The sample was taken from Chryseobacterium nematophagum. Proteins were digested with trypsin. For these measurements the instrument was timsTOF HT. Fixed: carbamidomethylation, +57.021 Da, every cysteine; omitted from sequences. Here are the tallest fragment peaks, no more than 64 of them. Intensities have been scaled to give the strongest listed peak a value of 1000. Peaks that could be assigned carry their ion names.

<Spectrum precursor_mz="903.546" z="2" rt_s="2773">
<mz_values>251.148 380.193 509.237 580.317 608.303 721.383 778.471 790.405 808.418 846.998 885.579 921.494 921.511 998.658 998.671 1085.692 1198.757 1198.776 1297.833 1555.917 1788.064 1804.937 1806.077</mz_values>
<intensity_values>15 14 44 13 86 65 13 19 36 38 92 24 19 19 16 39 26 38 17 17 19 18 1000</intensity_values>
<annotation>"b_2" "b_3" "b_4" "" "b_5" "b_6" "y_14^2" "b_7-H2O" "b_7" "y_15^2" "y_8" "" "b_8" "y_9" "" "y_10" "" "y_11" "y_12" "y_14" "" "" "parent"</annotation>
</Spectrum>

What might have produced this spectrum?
{"IHEEVLSLPISSIIKK": 0.99}

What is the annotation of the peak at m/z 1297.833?
At m/z 1297.833 the ion is y_12, which denotes the last 12 residues (VLSLPISSIIKK), charge 1+.

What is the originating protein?
DegT/DnrJ/EryC1/StrS family aminotransferase (D1632_03530, A0A3M7LEC1), residues 338 to 353.